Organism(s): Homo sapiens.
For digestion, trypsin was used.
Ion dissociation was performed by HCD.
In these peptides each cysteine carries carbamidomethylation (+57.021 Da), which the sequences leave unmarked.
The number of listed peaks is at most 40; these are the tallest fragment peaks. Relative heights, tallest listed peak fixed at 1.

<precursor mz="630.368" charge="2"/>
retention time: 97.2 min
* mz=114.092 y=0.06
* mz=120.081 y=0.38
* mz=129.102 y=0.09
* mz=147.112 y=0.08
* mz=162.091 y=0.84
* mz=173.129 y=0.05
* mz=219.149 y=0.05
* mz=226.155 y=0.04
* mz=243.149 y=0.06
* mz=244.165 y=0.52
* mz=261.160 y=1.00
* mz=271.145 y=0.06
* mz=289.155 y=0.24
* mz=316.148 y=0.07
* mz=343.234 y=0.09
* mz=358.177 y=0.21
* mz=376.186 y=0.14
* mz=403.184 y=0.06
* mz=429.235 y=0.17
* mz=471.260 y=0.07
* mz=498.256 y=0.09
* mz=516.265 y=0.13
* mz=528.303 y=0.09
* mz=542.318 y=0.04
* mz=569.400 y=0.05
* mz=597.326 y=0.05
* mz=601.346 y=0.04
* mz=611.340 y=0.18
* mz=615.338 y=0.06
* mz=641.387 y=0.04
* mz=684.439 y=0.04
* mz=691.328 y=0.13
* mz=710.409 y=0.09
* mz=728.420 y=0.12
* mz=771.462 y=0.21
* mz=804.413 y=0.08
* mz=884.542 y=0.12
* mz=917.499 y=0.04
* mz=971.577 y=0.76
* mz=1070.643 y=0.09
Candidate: (+42.01)-FVSISDLLVPK
ID confidence: high
Explained intensity: 82%; From protein: Rab GDP dissociation inhibitor beta (GDI2, P50395); Species: Homo sapiens; Precursor neutral mass: 1258.721 Da; Order not fixed by the main ion series: S5-D6
Ions assigned: 120.08 is F immonium | 129.10 is y1-H2O | 147.11 is y1 | 162.09 is a1 | 226.16 is y2-H2O | 244.17 is y2 | 261.16 is a2 | 271.15 is b2-H2O | 289.16 is b2 | 316.15 is int ISD | 343.23 is y3 | 358.18 is b3-H2O | 376.19 is b3 | 403.18 is int SISD | 429.24 is int ISDL | 471.26 is b4-H2O | 569.40 is y5 | 691.33 is b6 | 771.46 is y7 | 804.41 is b7 | 884.54 is y8 | 917.50 is b8 | 971.58 is y9 | 1070.64 is y10